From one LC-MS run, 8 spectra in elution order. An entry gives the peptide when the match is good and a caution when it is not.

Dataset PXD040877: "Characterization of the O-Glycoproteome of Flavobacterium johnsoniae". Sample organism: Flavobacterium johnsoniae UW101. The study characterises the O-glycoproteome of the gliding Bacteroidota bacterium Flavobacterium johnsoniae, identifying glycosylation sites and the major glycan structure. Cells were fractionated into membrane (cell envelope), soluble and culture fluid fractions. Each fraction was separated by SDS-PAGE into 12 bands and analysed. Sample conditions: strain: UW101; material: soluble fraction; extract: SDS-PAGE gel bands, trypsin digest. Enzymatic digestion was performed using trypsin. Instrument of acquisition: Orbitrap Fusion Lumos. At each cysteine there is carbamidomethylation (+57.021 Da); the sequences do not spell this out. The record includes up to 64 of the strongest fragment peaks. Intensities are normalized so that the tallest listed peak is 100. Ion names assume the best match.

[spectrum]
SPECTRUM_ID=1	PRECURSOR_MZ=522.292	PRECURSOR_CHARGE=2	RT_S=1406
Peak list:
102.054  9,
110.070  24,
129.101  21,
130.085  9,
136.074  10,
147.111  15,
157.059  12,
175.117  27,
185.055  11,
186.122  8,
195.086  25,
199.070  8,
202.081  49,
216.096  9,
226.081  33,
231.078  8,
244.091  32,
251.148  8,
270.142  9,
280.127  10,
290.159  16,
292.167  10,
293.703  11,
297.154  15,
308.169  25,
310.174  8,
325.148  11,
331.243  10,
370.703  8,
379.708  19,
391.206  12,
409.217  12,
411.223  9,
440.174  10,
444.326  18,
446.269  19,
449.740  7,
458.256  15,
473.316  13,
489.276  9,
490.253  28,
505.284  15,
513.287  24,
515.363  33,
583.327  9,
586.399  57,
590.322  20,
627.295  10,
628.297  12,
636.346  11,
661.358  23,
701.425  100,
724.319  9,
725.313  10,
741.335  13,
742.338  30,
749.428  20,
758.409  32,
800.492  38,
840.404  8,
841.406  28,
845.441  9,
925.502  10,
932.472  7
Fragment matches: 175.117 y1, 331.243 y2, 444.326 y3, 515.363 y4, 586.399 y5, 293.703 y5^2+, 701.425 y6, 800.492 y7, 244.091 b2, 226.081 b2-H2O, 325.148 b3-H2O, 440.174 b4-H2O, 102.054 a1, 216.096 a2, 513.287 parent-H2O^2+
Best match: ENVDAALK[+28.0313]R (confidence 85%)
Calculated mass: 1042.5771 Da
Protein match: Peptidase family M1, membrane alanine aminopeptidase (Fjoh_1191, A5FKP8)
Residues: 481-489

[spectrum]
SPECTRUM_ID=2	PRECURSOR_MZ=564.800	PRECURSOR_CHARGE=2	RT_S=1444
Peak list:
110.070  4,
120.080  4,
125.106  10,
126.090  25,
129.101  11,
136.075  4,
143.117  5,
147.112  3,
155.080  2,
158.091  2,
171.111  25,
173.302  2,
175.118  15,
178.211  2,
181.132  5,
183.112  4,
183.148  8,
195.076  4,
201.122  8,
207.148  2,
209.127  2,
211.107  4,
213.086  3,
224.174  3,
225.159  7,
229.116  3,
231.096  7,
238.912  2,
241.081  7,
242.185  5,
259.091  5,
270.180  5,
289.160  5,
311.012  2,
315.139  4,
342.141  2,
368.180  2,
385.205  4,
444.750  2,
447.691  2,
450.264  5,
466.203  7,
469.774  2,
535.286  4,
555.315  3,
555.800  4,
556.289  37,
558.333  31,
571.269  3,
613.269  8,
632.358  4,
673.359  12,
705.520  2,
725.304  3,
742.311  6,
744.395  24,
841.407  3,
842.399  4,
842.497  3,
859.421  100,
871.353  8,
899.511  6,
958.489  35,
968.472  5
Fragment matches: 175.118 y1, 558.333 y5, 673.359 y6, 744.395 y7, 859.421 y8, 958.489 y9, 171.111 b1, 270.180 b2, 385.205 b3, 571.269 b5, 841.407 b8, 158.091 y1-NH3, 842.399 y8-NH3, 368.180 b3-NH3, 725.304 b7-NH3, 143.117 a1, 242.185 a2, 555.800 parent-H2O^2+, 556.289 parent-NH3^2+
Best match: [+42.0106]-KVDADGNVIR (confidence 85%)
Calculated mass: 1127.5935 Da
Protein match: Aconitase (Fjoh_1951, A5FII7)
Residues: 302-311

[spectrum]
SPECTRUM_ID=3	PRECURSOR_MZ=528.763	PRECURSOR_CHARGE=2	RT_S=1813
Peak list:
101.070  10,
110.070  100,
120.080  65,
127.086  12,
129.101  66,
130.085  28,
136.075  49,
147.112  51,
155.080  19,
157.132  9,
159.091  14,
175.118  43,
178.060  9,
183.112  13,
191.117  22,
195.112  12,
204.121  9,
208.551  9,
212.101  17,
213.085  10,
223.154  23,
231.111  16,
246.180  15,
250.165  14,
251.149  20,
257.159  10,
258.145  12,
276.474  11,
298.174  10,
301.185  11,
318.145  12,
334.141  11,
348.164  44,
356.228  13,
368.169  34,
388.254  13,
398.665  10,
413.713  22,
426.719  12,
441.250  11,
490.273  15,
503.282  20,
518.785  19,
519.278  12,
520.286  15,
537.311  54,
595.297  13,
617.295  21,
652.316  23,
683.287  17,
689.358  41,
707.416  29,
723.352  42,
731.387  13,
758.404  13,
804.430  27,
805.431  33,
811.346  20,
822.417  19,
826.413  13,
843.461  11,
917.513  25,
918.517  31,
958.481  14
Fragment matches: 147.112 y1, 246.180 y2, 503.282 y4, 689.358 y5, 826.413 y6, 413.713 y6^2+, 231.111 b2, 368.169 b3, 683.287 b5, 811.346 b6, 129.101 y1-H2O, 130.085 y1-NH3, 356.228 y3-H2O, 101.070 imm(Q), 110.070 imm(H), 120.080 imm(F), 159.091 imm(W)
Best match: [+26.0157]-FGHWEQVK (confidence 85%)
Calculated mass: 1055.5189 Da
Protein match: AMP-dependent synthetase and ligase (Fjoh_4728, A5FAN8)
Residues: 543-550

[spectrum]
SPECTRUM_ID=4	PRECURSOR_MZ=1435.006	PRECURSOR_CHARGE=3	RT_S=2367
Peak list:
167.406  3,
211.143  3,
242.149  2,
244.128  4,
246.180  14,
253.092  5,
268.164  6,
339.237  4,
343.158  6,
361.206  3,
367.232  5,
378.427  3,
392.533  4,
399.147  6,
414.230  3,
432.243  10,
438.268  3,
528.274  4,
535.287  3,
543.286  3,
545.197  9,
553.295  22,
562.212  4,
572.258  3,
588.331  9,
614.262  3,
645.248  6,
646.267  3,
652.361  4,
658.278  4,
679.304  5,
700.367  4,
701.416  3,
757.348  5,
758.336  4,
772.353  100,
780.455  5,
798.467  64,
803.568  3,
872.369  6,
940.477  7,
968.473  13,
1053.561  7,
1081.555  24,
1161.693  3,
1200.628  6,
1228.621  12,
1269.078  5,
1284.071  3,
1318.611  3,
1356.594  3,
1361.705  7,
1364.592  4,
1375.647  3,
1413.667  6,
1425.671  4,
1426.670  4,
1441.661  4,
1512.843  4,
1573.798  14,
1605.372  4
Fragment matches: 246.180 y2, 361.206 y3, 432.243 y4, 588.331 y6, 701.416 y7, 798.467 y8, 1573.798 y15, 543.286 b5, 772.353 b7, 968.473 b9, 1081.555 b10, 1228.621 b11, 1375.647 b12, 414.230 y4-H2O, 780.455 y8-H2O, 940.477 a9, 1053.561 a10, 1200.628 a11, 211.143 int IP, 244.128 int DK, 268.164 int PLG, 343.158 int GVAD, 367.232 int PLGV, 399.147 int PDGE, 438.268 int PLGVA, 553.295 int PLGVAD, 562.212 int PDGEY
Best match: SAIRDNDPVIFM[+15.9949]ESEQMYGDKGEVPDGEYTIPLGVADVK at M+2 (confidence 65%); or SAIRDNDPVIFMESEQM[+15.9949]YGDKGEVPDGEYTIPLGVADVK at M+2 (confidence 25%)
Protein match: Transketolase, central region (Fjoh_1475, A5FJW2)
Residues: 160-198

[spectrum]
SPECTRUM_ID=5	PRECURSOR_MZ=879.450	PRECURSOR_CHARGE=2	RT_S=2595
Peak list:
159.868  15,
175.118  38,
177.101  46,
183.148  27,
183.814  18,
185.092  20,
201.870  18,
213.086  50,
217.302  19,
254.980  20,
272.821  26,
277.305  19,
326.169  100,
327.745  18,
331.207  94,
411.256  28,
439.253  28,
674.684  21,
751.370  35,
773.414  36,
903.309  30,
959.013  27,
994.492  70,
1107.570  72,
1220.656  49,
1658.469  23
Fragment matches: 175.118 y1, 331.207 y3, 751.370 y7, 994.492 y9, 1107.570 y10, 1220.656 y11, 773.414 y14^2+, 213.086 b2, 185.092 a2, 326.169 int DPL, 439.253 int PLDL
Best match: PDPLDLIDKFSADGVR (confidence 90%)
Calculated mass: 1756.8996 Da
Protein match: Valine--tRNA ligase (valS, A5FHM0)
Residues: 544-559

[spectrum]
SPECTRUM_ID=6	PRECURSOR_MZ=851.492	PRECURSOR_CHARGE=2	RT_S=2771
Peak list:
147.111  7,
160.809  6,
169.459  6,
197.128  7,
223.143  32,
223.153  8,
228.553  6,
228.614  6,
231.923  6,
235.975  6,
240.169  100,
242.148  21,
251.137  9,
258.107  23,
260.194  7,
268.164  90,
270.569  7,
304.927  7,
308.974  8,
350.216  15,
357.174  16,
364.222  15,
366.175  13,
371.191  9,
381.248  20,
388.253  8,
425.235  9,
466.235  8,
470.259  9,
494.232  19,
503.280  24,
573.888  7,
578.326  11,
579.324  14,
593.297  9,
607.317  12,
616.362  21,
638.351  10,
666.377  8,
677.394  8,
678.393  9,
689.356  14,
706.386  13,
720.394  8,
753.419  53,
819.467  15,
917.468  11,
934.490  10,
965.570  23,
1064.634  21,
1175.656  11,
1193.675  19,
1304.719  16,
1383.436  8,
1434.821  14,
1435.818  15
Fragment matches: 147.111 y1, 260.194 y2, 388.253 y3, 503.280 y4, 616.362 y5, 753.419 y6, 965.570 y8, 1064.634 y9, 1193.675 y10, 1434.821 y12, 268.164 b2, 381.248 b3, 638.351 b5, 1175.656 y10-H2O, 1304.719 y11-NH3, 251.137 b2-NH3, 364.222 b3-NH3, 720.394 b6-NH3, 240.169 a2, 242.148 int LQ, 258.107 int QE, 350.216 int LVH, 357.174 int QEV, 366.175 int HLD, 371.191 int LQE, 470.259 int LQEV, 494.232 int HLDQ, 1435.818 y12 iso1
Best match: [+26.0157]-QLLQEVLVHLDQLK (confidence 85%)
Calculated mass: 1700.9825 Da
Protein match: Aromatic amino acid hydroxylase (Fjoh_1902, A5FIM7)
Residues: 549-562

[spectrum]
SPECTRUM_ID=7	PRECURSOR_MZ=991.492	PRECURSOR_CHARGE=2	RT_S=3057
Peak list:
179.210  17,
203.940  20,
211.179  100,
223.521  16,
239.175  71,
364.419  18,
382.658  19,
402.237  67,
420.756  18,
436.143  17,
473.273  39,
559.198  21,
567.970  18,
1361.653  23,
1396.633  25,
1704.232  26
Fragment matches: 1396.633 y12, 239.175 b2, 402.237 b3, 473.273 b4, 211.179 a2
Best match: [+26.0157]-VIYAIYNDDDVLMNAVK (confidence 40%)

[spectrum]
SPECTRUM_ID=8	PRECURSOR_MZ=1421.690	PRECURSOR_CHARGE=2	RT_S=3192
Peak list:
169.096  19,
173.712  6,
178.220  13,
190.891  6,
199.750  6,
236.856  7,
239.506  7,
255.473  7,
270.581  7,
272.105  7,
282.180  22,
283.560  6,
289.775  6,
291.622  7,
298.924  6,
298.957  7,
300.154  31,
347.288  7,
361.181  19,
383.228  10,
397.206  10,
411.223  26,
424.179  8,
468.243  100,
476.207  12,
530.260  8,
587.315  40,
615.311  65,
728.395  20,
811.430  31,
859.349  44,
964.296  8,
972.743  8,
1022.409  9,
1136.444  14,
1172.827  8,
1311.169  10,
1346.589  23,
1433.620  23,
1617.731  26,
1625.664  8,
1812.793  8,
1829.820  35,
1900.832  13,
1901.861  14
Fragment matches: 361.181 y3, 476.207 y4, 859.349 y8, 1022.409 y9, 1136.444 y11, 1346.589 y13, 1433.620 y14, 1617.731 y16, 1829.820 y18, 169.096 b2, 282.180 b3, 411.223 b4, 468.243 b5, 615.311 b6, 728.395 b7, 1812.793 y18-NH3, 811.430 b8-H2O, 383.228 a4, 587.315 a6, 300.154 int LEG, 397.206 int LAPD
Best match: [+26.0157]-AALEGFITLAPDALSPLGGYPGNDDEGR (confidence 90%)
Calculated mass: 2841.3821 Da
Protein match: Carboxymethylenebutenolidase (Fjoh_4137, A5FCC4)
Residues: 122-149